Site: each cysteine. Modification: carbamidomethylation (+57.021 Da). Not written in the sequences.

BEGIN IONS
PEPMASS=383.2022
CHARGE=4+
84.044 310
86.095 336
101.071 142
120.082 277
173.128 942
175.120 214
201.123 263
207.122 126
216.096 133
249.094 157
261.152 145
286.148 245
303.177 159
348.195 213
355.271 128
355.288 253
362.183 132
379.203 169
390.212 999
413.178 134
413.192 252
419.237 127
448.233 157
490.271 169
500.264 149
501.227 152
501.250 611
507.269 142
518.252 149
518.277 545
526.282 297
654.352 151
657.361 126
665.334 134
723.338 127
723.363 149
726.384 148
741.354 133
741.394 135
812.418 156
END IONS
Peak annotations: y_1 +R 175.120, y_2 +Q 303.177, y_3 +S 390.212, y_4 +Q 518.277, y_11²⁺ 665.334, b_2 +SI 201.123, b_3 +F 348.195, b_6 +QHI 726.384, y_2-NH3 286.148, y_4-H2O 500.264, y_4-NH3 501.250, a_2 173.128, FQH internal 413.192, QHIQ internal 507.269, IFQH internal 526.282, imm. Q-NH3 84.044, imm. L/I 86.095, imm. Q 101.071, imm. F 120.082
Best candidate: SIFQHIQSAQSQR
Chance of being right: 0.99
Mods: none; Elemental formula: C65H104N22O21; Backbone bonds with an ion: 7 of 12; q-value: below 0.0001; Neutral mass: 1528.780 Da

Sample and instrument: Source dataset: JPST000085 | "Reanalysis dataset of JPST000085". Source organism: Homo sapiens. Sample conditions: strain: 585A1 induced pluripotent stem cell line; material: cells. The protease used was trypsin. MS/MS acquired on TripleTOF 5600.